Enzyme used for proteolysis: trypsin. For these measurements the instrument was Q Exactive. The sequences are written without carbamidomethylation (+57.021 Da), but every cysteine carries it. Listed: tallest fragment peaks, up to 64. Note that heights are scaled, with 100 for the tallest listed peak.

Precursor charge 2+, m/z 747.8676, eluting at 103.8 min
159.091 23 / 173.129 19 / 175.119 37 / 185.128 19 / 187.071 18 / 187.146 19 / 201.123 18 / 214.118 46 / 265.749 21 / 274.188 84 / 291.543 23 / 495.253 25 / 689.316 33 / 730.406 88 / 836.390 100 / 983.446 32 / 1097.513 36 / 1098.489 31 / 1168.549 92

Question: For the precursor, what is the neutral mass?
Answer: It comes to 1493.721 Da, via (m/z − 1.00728) × 2.

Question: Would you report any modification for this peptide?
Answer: None to report.

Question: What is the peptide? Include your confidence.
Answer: GGVIANFFNDADVR, 99%

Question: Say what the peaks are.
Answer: 175.119 (y1), 185.128 (int IA), 187.071 (int DA), 214.118 (b3), 274.188 (y2), 495.253 (b6-NH3), 689.316 (y6), 836.390 (y7), 983.446 (y8), 1097.513 (y9), 1168.549 (y10)

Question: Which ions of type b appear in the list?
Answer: b3.